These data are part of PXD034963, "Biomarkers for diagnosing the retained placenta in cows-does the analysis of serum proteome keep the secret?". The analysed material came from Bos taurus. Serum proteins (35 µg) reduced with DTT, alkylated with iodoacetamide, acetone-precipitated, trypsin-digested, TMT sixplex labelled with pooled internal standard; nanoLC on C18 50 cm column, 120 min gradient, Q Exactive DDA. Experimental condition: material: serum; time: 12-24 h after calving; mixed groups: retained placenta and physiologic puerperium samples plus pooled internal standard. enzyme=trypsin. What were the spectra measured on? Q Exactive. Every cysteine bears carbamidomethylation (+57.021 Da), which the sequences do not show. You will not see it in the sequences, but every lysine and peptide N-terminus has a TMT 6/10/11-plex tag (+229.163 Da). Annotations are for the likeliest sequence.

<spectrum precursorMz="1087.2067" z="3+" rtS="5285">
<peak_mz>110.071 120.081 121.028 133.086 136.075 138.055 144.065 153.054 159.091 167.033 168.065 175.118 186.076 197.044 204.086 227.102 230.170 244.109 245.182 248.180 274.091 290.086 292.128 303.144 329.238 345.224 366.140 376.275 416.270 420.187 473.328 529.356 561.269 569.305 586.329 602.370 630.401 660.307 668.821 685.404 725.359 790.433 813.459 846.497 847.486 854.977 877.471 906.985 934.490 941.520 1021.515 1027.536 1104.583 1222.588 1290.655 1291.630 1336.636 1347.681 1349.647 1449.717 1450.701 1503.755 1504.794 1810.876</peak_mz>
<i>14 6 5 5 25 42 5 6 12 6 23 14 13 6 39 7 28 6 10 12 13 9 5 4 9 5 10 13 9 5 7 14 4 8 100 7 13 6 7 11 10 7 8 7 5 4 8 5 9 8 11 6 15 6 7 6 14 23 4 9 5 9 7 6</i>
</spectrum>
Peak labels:
175.118	y1
345.224	y3
586.329	y6
685.404	y7
813.459	y8
941.520	y9
1104.583	y10
1290.655	y11
1347.681	y12
1503.755	y14
1810.876	y17
329.238	b1
416.270	b2
529.356	b3
630.401	b4
790.433	b5
877.471	b6
934.490	b7
1021.515	b8
1222.588	b10
1336.636	b11
1449.717	b12
569.305	y6-NH3
244.109	internal GW
292.128	internal YQ
420.187	internal YQQ
136.075	imm Y
159.091	imm W
230.170	intact tag
Best candidate: VSITCSGSSNNIGSYGVGWYQQVPGSGLR (confidence 0.99)
Formula: C138[13C]4H220N39[15N]O46S | Calculated monoisotopic mass: 3258.5931 Da | Explained intensity: 54% | Bonds covered: 21 of 28